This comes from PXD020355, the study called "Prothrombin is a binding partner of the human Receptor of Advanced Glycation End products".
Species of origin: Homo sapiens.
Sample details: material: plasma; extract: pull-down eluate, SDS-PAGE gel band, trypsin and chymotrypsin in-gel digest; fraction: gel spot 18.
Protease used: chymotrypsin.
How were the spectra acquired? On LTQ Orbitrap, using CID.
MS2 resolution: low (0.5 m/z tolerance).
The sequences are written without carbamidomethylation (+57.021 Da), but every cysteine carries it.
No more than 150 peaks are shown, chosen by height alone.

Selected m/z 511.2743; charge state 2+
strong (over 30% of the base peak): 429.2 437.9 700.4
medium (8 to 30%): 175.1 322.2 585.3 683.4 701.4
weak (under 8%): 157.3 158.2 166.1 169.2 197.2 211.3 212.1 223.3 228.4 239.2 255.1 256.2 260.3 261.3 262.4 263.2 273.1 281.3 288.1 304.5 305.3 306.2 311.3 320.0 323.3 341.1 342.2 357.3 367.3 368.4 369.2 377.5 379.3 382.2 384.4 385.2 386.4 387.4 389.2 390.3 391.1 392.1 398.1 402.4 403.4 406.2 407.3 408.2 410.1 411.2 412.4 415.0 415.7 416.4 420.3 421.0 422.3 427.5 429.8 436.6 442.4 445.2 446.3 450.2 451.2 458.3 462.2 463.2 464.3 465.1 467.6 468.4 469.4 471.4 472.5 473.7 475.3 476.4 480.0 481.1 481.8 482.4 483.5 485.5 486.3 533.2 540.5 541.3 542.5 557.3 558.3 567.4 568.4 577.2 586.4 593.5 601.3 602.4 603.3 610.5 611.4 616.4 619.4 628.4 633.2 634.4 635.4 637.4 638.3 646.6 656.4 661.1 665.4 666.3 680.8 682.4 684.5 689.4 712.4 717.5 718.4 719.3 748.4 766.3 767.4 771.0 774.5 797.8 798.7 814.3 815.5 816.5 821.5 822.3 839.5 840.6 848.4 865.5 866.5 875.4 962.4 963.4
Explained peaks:
- 700.4: b6
- 429.2: b7²⁺
- 322.2: y2
- 701.4: b6 iso1
- 683.4: b6-NH3
- 585.3: b5
- 637.4: y5
- 385.2: b3
- 684.5: b6-NH3 iso1
- 865.5: y7
- 839.5: b7-NH3
- 766.3: y6
- 682.4: b6-H2O
- 557.3: a5
- 638.3: y5 iso1
- 748.4: y6-H2O
- 486.3: b4
- 567.4: b5-H2O
- 619.4: y5-H2O
- 866.5: y7 iso1
- 586.4: b5 iso1
- 840.6: b7-NH3 iso1
- 767.4: y6 iso1
Peptide call: RVETVDRF
Chance of being right: 0.99
Other candidates: none close
Mods: none
Calculated mass: 1020.5352 Da
Precursor mass error: -1.2 ppm
Explained intensity: 39%
Backbone bonds with an ion: 7 of 7
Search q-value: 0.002